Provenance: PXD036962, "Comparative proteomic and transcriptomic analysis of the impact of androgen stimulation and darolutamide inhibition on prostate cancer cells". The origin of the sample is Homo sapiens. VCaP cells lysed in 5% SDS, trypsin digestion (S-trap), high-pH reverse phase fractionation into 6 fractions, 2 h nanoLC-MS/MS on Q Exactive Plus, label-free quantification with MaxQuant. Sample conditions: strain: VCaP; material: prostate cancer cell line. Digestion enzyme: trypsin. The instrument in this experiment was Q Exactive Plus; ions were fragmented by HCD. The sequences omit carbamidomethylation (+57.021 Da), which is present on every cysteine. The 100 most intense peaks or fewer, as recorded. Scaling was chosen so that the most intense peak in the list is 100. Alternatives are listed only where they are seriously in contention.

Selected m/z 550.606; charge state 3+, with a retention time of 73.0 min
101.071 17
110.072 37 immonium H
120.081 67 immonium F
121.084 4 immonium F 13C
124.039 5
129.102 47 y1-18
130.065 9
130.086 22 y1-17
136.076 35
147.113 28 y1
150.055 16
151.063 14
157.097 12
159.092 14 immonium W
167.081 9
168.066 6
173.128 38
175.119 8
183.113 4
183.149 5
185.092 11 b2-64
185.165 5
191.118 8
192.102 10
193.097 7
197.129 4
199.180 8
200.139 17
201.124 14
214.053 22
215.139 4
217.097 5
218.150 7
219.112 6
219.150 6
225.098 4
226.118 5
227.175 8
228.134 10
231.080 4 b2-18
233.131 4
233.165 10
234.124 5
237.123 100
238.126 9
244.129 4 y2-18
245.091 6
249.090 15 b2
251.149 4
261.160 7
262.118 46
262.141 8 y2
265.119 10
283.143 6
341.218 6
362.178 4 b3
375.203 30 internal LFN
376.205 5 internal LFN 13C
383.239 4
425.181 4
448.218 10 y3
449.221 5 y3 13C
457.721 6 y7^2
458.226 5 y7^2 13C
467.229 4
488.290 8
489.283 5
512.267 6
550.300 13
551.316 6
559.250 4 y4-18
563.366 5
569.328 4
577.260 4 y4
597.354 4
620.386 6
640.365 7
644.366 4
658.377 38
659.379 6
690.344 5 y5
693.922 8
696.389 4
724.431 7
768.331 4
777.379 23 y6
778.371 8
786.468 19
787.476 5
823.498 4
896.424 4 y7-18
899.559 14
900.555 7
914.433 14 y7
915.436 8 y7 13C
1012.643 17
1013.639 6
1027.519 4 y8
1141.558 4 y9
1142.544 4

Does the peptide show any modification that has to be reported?
Yes, it carries oxidation on M2.

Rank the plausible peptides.
- TM[Oxidation]LFNIHSLEWDK	0.99

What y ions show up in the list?
y1, y2, y3, y4, y5, y6, y7, y8 and y9.

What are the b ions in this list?
b2 and b3.